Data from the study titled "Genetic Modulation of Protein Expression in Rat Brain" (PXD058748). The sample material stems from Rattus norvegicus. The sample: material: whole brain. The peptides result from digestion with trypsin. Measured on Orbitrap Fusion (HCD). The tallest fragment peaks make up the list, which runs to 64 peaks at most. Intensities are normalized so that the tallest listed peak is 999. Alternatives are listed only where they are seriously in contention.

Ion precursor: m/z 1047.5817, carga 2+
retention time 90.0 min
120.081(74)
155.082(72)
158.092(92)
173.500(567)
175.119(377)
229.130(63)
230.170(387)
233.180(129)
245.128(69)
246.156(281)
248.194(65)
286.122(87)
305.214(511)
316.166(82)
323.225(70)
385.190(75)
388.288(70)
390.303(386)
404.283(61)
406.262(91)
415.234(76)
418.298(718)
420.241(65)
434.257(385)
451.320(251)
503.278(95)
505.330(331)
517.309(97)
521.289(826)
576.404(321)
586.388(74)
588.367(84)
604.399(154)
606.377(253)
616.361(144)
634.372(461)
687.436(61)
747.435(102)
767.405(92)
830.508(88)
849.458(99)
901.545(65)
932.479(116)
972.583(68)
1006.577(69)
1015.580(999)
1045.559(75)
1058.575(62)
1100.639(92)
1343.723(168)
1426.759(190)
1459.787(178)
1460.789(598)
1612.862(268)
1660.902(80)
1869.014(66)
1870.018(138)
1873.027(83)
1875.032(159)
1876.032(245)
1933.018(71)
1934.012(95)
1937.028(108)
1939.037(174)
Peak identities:
175.119 → y1
246.156 → y2
517.309 → y5
830.508 → y8
901.545 → y9
972.583 → y10
1100.639 → y11
1343.723 → y14
418.298 → b1
505.330 → b2
604.399 → b3
158.092 → y1-NH3
229.130 → y2-NH3
1426.759 → y15-CH4SO
1612.862 → y17-CH4SO
586.388 → b3-H2O
687.436 → b4-CH4SO
1058.575 → b8-CH4SO
390.303 → a1
576.404 → a3
1015.580 → parent-CH4SO²⁺
305.214 → cleaved tag
Likeliest peptide: [+304.2071]-ISVM[+15.9949]GGEQAATVLATVAR [high]
Error: +0.6 ppm
Share of listed intensity explained: 44%
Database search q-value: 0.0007
Observed mass: 2093.149 Da
Residues the ladder does not order: G5-E7, T11-L13, A14-V16
Further peaks fit a co-eluting peptide: [+304.2071]-ESIPFAVIGSNTVVEAR/2 at m/z 1047.08, with b2 521.289, b3 634.372, y9 932.479, y10 1045.559, y14 1459.787